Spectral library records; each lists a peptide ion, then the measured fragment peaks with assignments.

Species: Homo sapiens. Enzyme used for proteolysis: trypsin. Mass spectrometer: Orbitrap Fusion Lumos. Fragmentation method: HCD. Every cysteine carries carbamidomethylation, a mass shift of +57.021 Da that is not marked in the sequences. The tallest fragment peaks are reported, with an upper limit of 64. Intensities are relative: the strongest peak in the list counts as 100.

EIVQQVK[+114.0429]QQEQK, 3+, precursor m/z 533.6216
144.254   11%
147.112   25% = y1
147.216   10%
178.205   46%
178.225   81%
185.165   19%
197.129   65%
215.139   80% = a2
221.126   21%
225.122   16% = b2-H2O
228.134   54% = VQ internal
240.098   22%
243.134   25% = b2
257.125   30% = QQ internal
261.237   13%
275.172   31% = y2
296.196   12%
324.192   17% = b3-H2O
339.165   22%
343.210   12%
356.194   25% = VQQ internal
386.205   16% = y3-H2O
404.215   23% = y3
434.220   13%
451.739   55% = y6²⁺
489.803   12%
501.774   23%
514.265   13% = y4-H2O
515.250   17% = y4-NH3
556.297   29% = y8-H2O²⁺
556.793   54% = y8-NH3²⁺
564.304   13%
565.294   17%
580.314   31% = b5-H2O
581.306   18%
611.821   20%
612.307   32%
620.328   49% = y9-H2O²⁺
620.824   100% = y9-NH3²⁺
629.335   25% = y9²⁺
642.315   16% = y5-H2O
643.302   32% = y5-NH3
650.359   16%
660.333   73% = y5
676.844   26%
678.868   26% = y10²⁺
679.373   35% = b6-H2O
711.198   13%
719.268   18%
767.455   28%
902.471   59% = y6
927.430   16%
1001.537   25% = y7
1129.596   17% = y8
1130.583   23%
ID confidence: almost certain